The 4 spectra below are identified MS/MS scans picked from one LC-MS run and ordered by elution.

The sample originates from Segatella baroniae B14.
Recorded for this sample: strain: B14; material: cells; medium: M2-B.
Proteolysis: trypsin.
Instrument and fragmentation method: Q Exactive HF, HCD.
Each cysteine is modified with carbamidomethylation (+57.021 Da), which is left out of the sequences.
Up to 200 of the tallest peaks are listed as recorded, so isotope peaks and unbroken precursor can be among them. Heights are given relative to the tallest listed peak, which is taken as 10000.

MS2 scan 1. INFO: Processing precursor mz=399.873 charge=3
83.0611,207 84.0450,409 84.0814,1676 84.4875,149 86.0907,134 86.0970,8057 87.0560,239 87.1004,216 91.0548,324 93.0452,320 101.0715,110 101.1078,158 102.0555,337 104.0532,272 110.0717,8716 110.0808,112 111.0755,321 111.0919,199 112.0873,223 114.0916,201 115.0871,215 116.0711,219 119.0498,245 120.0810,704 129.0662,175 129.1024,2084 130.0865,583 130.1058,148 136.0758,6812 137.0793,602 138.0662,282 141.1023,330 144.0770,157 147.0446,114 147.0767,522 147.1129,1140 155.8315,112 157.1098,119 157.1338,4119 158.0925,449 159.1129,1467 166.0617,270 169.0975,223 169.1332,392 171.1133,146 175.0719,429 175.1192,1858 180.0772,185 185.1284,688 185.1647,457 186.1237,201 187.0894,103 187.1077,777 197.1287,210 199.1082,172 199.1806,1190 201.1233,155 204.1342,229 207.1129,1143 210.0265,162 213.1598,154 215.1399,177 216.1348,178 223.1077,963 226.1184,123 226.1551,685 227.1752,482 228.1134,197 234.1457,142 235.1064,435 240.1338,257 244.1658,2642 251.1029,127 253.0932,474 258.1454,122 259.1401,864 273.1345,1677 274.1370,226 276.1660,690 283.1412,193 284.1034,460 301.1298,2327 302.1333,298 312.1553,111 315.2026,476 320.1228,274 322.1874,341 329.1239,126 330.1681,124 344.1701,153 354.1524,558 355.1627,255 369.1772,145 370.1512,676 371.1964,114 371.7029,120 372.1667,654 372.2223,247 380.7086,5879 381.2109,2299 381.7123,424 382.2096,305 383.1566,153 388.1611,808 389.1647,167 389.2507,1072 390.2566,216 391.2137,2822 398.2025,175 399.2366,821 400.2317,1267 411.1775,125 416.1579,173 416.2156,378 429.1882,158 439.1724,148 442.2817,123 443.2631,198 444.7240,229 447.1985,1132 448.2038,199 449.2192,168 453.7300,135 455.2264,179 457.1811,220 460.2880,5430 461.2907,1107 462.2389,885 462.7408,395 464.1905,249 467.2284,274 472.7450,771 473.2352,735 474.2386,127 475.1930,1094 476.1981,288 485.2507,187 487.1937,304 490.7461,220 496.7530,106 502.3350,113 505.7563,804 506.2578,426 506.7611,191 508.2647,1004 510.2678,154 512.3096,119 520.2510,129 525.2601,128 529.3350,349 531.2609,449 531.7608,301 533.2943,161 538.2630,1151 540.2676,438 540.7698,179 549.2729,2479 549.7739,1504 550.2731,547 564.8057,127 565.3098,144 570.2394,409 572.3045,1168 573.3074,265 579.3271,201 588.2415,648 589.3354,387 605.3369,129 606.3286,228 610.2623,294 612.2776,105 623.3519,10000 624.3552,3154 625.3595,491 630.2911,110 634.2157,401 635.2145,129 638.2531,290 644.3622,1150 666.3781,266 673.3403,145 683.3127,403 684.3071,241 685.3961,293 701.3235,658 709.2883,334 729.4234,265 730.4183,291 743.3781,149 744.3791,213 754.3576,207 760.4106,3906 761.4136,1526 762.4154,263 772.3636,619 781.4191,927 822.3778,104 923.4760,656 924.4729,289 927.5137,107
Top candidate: VSSYHYAITR as its M+1 isotope
Probability: 99%
Runners-up: nothing close
Chemical formula: C54H81N15O16 | Backbone bonds with an ion: 9 of 9 | Order not shown by the fragments: none
Labelled peaks: imm L/I (86.0970); imm L/I isotope (87.1004); imm H (110.0717); imm H isotope (111.0755); imm R-NH3 (112.0873); imm Y (136.0758); imm Y isotope (137.0793); internal SS-CO (147.0767); y1-H2O (157.1098); internal AI-CO (157.1338); y1-NH3 (158.0925); a2 (159.1129); b2-H2O (169.0975); internal SS (175.0719); y1 (175.1192); internal AI (185.1284); y3-H2O++ (186.1237); b2 (187.1077); internal IT-H2O (197.1287); internal YA-CO (207.1129); internal IT (215.1399); internal SY-CO (223.1077); internal YA (235.1064); internal SY (251.1029); y2-NH3 (259.1401); internal YH-CO (273.1345); internal YH-CO isotope (274.1370); y2 (276.1660); internal YH (301.1298); internal YH isotope (302.1333); internal SYH-H2O (370.1512); y6-H2O++ (371.7029); internal HYA (372.1667); y3-NH3 (372.2223); y6++ (380.7086); y6++ isotope (381.2109); y6++ 2nd isotope (381.7123); internal SYH (388.1611); internal SYH isotope (389.1647); y3 (389.2507); y3 isotope (390.2566); y4-H2O (442.2817); y4-NH3 (443.2631); y7-NH3++ (453.7300); y4 (460.2880); y4 isotope (461.2907); y7++ (462.2389); y7++ isotope (462.7408); internal YHY (464.1905); internal SSYH (475.1930); internal SSYH isotope (476.1981); internal HYAI (485.2507); y8-H2O++ (496.7530); y8++ (505.7563); y8++ isotope (506.2578); y8++ 2nd isotope (506.7611); y9-H2O++ (540.2676); y9-H2O++ isotope (540.7698); y9++ (549.2729); y9++ isotope (549.7739); y9++ 2nd isotope (550.2731); y5-H2O (605.3369); y5-NH3 (606.3286); y5 (623.3519); y5 isotope (624.3552); y5 2nd isotope (625.3595); y6-NH3 (743.3781); y6-NH3 isotope (744.3791); y6 (760.4106); y6 isotope (761.4136); y6 2nd isotope (762.4154); y7 (923.4760); y7 isotope (924.4729)

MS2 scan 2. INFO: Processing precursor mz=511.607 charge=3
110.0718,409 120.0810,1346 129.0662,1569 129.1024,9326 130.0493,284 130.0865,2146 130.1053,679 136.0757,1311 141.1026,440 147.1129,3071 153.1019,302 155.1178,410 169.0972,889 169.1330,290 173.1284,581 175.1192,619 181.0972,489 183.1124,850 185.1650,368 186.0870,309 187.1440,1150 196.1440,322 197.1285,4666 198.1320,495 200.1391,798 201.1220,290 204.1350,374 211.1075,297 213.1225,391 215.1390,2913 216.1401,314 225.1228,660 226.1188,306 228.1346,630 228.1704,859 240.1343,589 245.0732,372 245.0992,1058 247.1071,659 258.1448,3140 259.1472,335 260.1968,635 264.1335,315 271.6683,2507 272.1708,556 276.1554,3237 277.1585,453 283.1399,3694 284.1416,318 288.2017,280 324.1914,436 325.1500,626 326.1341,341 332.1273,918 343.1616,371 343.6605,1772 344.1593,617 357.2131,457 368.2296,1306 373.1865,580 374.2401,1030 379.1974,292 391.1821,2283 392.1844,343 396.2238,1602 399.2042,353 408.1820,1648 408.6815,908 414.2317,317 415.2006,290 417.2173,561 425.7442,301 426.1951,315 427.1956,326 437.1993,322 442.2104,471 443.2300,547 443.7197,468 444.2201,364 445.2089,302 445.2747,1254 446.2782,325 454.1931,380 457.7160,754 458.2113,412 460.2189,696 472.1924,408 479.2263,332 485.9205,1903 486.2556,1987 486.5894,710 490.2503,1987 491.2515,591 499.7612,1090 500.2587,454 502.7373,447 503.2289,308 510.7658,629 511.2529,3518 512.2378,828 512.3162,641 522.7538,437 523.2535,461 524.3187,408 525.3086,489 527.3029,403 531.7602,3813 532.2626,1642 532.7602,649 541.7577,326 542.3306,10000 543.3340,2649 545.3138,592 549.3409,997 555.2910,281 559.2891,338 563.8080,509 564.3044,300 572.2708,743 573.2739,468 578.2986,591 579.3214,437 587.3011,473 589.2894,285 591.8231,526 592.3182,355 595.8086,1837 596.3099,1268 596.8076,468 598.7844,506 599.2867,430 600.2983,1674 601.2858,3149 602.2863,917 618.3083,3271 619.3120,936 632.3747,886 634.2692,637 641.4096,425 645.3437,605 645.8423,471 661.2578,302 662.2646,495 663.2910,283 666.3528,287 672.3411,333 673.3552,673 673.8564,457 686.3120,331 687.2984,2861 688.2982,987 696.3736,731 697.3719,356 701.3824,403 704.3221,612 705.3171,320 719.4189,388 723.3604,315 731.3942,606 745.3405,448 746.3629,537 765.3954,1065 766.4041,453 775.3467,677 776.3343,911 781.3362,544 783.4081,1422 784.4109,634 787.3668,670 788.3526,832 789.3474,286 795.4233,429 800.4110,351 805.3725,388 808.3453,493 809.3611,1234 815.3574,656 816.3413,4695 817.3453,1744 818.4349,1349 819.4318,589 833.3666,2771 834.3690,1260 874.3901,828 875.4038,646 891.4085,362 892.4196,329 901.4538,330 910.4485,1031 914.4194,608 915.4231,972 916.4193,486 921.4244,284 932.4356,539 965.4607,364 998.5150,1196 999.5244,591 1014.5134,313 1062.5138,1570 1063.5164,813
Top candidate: EIVKPM(ox)SIQVDEK as its M+1 isotope
Probability: 98%
Runners-up: nothing close
Chemical formula: C66H114N16O23S | Backbone bonds with an ion: 10 of 12 | Order not shown by the fragments: E1-I2, M6-S7
Labelled peaks: y1-H2O (129.1024); y1-NH3 (130.0865); y1-H2O isotope (130.1053); y1 (147.1129); a2 (215.1390); a2 isotope (216.1401); b2-H2O (225.1228); y2-H2O (258.1448); y2-H2O isotope (259.1472); y2 (276.1554); y2 isotope (277.1585); b3-H2O (324.1914); internal PM(ox)S (332.1273); internal QVD (343.1616); y3 (391.1821); y3 isotope (392.1844); internal PM(ox)SI (445.2089); internal KPM(ox)S (460.2189); y4 (490.2503); y4 isotope (491.2515); y9-CH4SO++ (499.7612); y9-CH4SO++ isotope (500.2587); y9-H2O++ (522.7538); y9-H2O++ isotope (523.2535); y9++ (531.7602); y9++ isotope (532.2626); y9++ 2nd isotope (532.7602); b5-H2O (549.3409); y10-CH4SO++ (563.8080); y10-CH4SO++ isotope (564.3044); internal PM(ox)SIQ (573.2739); y10++ (595.8086); y10++ isotope (596.3099); y10++ 2nd isotope (596.8076); y5-H2O (600.2983); y5-NH3 (601.2858); y5-NH3 isotope (602.2863); y5 (618.3083); y5 isotope (619.3120); y11++ (645.3437); y11++ isotope (645.8423); internal PM(ox)SIQV (672.3411); b6-H2O (696.3736); b6-H2O isotope (697.3719); y6 (731.3942); parent++ (766.4041); b7-H2O (783.4081); b7-H2O isotope (784.4109); y7-H2O (800.4110); y8 (965.4607); y9-CH4SO (998.5150); y9-CH4SO isotope (999.5244); y9 (1062.5138); y9 isotope (1063.5164)

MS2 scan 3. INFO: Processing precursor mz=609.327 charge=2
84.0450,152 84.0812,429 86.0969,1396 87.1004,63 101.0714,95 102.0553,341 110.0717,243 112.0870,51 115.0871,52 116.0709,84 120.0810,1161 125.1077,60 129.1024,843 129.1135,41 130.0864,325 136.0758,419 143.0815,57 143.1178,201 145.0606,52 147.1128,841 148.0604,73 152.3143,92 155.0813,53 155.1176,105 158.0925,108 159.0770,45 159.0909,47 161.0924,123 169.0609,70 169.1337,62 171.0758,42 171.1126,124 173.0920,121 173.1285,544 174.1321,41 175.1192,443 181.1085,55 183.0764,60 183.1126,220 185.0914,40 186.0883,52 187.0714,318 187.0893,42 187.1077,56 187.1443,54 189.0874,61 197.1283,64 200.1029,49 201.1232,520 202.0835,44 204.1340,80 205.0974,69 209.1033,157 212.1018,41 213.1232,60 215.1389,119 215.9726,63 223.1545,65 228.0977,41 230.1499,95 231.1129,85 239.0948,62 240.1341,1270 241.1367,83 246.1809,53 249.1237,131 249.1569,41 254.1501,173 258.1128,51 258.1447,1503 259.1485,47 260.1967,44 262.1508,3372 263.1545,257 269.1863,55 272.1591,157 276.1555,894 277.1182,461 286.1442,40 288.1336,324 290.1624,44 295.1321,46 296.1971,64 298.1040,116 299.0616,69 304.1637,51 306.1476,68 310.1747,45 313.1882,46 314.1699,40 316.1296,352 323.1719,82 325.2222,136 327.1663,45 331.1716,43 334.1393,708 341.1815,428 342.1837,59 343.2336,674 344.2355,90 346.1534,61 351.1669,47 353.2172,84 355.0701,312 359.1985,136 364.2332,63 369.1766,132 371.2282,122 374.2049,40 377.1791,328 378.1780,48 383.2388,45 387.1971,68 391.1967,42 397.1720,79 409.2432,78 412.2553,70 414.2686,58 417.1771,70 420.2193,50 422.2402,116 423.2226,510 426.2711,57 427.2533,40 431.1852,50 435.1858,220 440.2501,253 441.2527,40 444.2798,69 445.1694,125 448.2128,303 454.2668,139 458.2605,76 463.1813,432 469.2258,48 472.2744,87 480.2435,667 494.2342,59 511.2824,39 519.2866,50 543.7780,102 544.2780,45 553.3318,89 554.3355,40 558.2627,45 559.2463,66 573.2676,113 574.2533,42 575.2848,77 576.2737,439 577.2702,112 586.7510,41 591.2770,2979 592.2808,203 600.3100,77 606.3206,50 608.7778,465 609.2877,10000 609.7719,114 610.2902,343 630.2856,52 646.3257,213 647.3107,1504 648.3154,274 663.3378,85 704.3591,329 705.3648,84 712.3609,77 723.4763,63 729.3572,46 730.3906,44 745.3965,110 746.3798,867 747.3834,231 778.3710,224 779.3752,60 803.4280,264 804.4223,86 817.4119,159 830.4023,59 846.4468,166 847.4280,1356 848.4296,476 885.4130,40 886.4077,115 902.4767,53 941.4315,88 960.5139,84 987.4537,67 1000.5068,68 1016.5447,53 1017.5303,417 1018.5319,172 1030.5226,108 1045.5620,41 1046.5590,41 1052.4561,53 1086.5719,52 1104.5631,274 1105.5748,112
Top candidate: LSGLTVAQAN(deam)SR
Probability: 99%
Runners-up: nothing close
Chemical formula: C50H88N16O19 | Backbone bonds with an ion: 11 of 11 | Order not shown by the fragments: none
Labelled peaks: imm Q-NH3 (84.0450); imm L/I (86.0969); imm L/I isotope (87.1004); imm Q (101.0714); imm R-NH3 (112.0870); imm R (129.1135); internal GL-CO (143.1178); internal SG (145.0606); y1-NH3 (158.0925); internal AN(deam)-CO (159.0770); internal GL (171.1126); a2 (173.1285); a2 isotope (174.1321); y1 (175.1192); b2-H2O (183.1126); internal AN(deam) (187.0714); internal LT-CO (187.1443); internal LT-H2O (197.1283); internal AQ (200.1029); b2 (201.1232); internal LT (215.1389); a3 (230.1499); b3-H2O (240.1341); b3-H2O isotope (241.1367); internal GLT-H2O (254.1501); b3 (258.1447); b3 isotope (259.1485); y2 (262.1508); y2 isotope (263.1545); internal GLT (272.1591); a4 (343.2336); a4 isotope (344.2355); b4-H2O (353.2172); b4 (371.2282); y3 (377.1791); y4-NH3 (431.1852); a5 (444.2798); y4 (448.2128); b5-H2O (454.2668); b5 (472.2744); y11-H2O++ (543.7780); y11-H2O++ isotope (544.2780); b6-H2O (553.3318); b6-H2O isotope (554.3355); y5-H2O (558.2627); y5-NH3 (559.2463); y5 (576.2737); y6-NH3 (630.2856); y6 (647.3107); y6 isotope (648.3154); y7-NH3 (729.3572); y7 (746.3798); y7 isotope (747.3834); y8-NH3 (830.4023); y8 (847.4280); y8 isotope (848.4296); y9 (960.5139); y10-NH3 (1000.5068); y10 (1017.5303); y10 isotope (1018.5319); y11 (1104.5631); y11 isotope (1105.5748)

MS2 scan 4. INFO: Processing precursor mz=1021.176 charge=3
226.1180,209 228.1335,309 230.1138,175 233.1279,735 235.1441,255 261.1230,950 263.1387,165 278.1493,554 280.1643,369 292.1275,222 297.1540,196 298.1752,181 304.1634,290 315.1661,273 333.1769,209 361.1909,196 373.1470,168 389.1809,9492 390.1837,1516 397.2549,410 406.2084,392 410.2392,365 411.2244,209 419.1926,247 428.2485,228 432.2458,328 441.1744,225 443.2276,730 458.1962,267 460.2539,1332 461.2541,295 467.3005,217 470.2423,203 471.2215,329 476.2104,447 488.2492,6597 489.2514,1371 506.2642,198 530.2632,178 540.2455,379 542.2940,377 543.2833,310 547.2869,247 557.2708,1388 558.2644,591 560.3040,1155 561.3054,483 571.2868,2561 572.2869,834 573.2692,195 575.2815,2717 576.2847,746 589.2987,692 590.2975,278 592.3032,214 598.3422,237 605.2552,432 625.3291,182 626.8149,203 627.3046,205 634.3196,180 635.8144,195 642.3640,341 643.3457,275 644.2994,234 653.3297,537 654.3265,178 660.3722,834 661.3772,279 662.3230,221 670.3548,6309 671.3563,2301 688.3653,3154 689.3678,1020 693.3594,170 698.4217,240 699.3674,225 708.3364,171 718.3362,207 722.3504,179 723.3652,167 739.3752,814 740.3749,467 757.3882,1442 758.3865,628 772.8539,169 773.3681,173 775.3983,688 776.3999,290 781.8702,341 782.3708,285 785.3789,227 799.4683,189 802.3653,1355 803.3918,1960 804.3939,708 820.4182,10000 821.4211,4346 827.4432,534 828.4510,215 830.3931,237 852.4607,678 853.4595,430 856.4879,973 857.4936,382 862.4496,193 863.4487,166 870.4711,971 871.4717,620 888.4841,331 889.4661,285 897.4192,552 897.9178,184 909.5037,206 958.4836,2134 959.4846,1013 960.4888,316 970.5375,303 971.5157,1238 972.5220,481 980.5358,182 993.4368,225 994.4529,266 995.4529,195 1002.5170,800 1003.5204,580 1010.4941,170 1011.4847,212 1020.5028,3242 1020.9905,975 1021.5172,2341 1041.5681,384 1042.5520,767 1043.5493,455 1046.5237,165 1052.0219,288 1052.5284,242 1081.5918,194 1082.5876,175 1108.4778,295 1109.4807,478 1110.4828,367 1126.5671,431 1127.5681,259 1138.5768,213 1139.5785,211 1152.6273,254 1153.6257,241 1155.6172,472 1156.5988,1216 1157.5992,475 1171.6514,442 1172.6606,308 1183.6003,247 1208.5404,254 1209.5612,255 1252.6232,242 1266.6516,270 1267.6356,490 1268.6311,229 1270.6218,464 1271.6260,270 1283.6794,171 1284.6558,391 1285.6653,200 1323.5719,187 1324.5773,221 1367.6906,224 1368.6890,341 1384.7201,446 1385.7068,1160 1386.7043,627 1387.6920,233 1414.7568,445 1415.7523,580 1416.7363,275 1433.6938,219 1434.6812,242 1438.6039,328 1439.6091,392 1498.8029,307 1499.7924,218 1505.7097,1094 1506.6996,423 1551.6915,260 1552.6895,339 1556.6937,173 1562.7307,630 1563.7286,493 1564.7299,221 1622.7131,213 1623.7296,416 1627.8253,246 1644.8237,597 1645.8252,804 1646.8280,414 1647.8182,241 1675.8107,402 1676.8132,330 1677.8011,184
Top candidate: KPQIMTQMPAGSYEITQNAN(deam)GTSTLHIK as its M+1 isotope
Probability: 90%
Runners-up: nothing close
Chemical formula: C131H214N36O44S2 | Backbone bonds with an ion: 18 of 27 | Order not shown by the fragments: K1-I4, T6-Q7, P9-A10, S23-L25, H26-K28
Labelled peaks: y3 (397.2549); b4 (467.3005); b11++ (592.3032); b5 (598.3422); b12-H2O++ (626.8149); b12-NH3++ (627.3046); y12-NH3++ (634.3196); b12++ (635.8144); y13++ (693.3594); y6 (698.4217); b13-H2O++ (708.3364); b14++ (781.8702); b14++ isotope (782.3708); y7 (799.4683); b7 (827.4432); b7 isotope (828.4510); y8 (856.4879); y8 isotope (857.4936); b8 (958.4836); b8 isotope (959.4846); b8 2nd isotope (960.4888); y9 (971.5157); y9 isotope (972.5220); y10 (1042.5520); y10 isotope (1043.5493); y20++ (1052.0219); y20++ isotope (1052.5284); b10 (1126.5671); b10 isotope (1127.5681); y11-H2O (1138.5768); y11-H2O isotope (1139.5785); y11 (1156.5988); y11 isotope (1157.5992); b11 (1183.6003); b12-H2O (1252.6232); y12-H2O (1266.6516); y12-NH3 (1267.6356); y12-NH3 isotope (1268.6311); b12 (1270.6218); b12 isotope (1271.6260); y12 (1284.6558); y12 isotope (1285.6653); y13-H2O (1367.6906); y13-NH3 (1368.6890); y13 (1385.7068); y13 isotope (1386.7043); b13 (1433.6938); b14 (1562.7307); b14 isotope (1563.7286); b14 2nd isotope (1564.7299); y15 (1627.8253); a15 (1647.8182); b15 (1675.8107); b15 isotope (1676.8132)